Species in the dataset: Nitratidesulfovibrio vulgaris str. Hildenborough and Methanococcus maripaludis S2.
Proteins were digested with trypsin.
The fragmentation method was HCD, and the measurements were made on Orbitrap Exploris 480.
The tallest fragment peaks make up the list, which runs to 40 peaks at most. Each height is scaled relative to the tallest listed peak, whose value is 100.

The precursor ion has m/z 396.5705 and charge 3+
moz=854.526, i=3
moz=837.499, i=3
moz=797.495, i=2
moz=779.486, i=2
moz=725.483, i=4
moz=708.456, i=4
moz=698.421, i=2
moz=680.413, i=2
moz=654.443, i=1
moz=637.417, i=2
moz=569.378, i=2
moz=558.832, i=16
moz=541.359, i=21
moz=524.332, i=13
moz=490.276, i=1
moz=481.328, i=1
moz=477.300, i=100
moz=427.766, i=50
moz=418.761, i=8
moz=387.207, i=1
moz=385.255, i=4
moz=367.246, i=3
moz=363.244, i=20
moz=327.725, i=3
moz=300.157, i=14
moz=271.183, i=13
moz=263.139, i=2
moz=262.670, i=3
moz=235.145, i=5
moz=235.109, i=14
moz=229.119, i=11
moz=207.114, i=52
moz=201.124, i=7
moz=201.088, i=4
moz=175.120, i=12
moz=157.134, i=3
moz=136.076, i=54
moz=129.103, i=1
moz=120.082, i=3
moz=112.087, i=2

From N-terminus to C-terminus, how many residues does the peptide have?
10 residues.

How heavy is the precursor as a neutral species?
1186.690 Da, calculated as (m/z − 1.00728) × 3.

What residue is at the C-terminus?
Residue: arginine (R).

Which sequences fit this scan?
AYVEAIPLRR
Confidence: high, 99%
Could also be: none close

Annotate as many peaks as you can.
112.087 [imm R-NH3] | 136.076 [imm Y] | 175.120 [y1] | 201.088 [int EA] | 201.124 [int VE-CO] | 207.114 [a2] | 229.119 [int VE] | 235.109 [b2] | 235.145 [int YV-CO] | 262.670 [y4-NH3++] | 263.139 [int YV] | 271.183 [y4++] | 300.157 [int VEA] | 327.725 [y5++] | 363.244 [y6++] | 367.246 [int PLR] | 418.761 [y7-H2O++] | 427.766 [y7++] | 477.300 [y8++] | 524.332 [y4-NH3] | 541.359 [y4] | 558.832 [y9++] | 637.417 [y5-NH3] | 654.443 [y5] | 708.456 [y6-NH3] | 725.483 [y6] | 837.499 [y7-NH3] | 854.526 [y7]

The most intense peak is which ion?
The peak at m/z 477.300 belongs to y8++, i.e. the last 8 residues (VEAIPLRR), charge 2+.

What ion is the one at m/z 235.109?
At m/z 235.109: b2, corresponding to the first 2 residues (AY), charge 1+.

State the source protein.
3-oxoacyl-[acyl-carrier-protein] reductase (fabG, Q72CS7, Nitratidesulfovibrio vulgaris), residues 203 to 212.

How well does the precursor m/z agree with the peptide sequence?
We calculate m/z 396.5680, so the error is +6.2 ppm.